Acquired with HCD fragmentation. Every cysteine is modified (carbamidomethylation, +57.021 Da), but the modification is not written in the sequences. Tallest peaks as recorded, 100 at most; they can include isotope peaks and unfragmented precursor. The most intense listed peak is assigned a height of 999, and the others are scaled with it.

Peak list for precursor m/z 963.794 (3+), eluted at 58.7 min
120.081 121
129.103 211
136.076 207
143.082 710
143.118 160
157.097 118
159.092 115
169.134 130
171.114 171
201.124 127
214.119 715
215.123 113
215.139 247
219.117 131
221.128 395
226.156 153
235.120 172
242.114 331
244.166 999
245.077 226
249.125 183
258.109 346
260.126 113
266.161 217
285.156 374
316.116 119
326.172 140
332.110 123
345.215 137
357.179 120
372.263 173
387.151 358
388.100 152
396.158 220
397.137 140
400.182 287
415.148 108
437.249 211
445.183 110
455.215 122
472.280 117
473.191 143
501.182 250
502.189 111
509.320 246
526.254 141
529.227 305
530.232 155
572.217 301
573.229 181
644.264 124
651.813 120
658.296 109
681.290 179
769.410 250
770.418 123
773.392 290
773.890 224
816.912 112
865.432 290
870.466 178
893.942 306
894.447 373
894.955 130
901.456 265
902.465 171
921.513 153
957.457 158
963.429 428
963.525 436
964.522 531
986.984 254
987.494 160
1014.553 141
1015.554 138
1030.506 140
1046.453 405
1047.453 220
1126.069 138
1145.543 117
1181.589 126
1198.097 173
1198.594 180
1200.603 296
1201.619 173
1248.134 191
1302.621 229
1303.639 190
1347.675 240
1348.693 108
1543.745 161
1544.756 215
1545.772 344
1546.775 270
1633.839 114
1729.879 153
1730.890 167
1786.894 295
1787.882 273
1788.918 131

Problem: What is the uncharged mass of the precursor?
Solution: With 1.00728 as the proton mass, (m/z − 1.00728) × 3 = 2888.360 Da.

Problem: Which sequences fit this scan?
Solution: [+43.0058]-VAADESTISWGPSPTFGELGYGDHKPK [0.99]

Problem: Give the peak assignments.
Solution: y2 +PK = 244.166, y3 +K = 372.263, y4 +H = 509.320, y8 = 901.456, y9 +L = 1014.553, y11 +GE = 1200.603, y12 +F = 1347.675, y14 +PT = 1545.772, y14++ = 773.392, y15++ +S = 816.912, y16 +P = 1729.879, y16++ = 865.432, y17 +G = 1786.894, y17++ = 893.942, y18++ +W = 986.984, y19++ +S = 1030.506, b1 +[+43.0058]-V = 143.082, b2 +A = 214.119, b3 +A = 285.156, b4 +D = 400.182, b5 +E = 529.227, y1-H2O = 129.103, y2-H2O = 226.156, internal-GPS = 242.114, internal-AAD = 258.109, internal-ADE = 316.116, internal-DES = 332.110, internal-GELG = 357.179, internal-AADE = 387.151, imm. F = 120.081, imm. Y = 136.076, imm. W = 159.092, b2 13C = 215.123, b5 13C = 530.232, y14++ 13C = 773.890, y17++ 13C = 894.447, y17++ 13C2 = 894.955, y8 13C = 902.465, y18++ 13C = 987.494, y9 13C = 1015.554, y14 13C = 1546.775, y16 13C = 1730.890, y17 13C = 1787.882

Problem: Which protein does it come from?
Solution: Protein RCC2 (RCC2, Q9P258), residues 444 to 470.

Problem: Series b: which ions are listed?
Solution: b1, b2, b3, b4 and b5.

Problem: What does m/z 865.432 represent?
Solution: The ion y16++ accounts for m/z 865.432: the last 16 residues (PSPTFGELGYGDHKPK), charge 2+.

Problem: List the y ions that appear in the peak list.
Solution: y2, y3, y4, y8, y9, y11, y12, y14, y15, y16, y17, y18 and y19.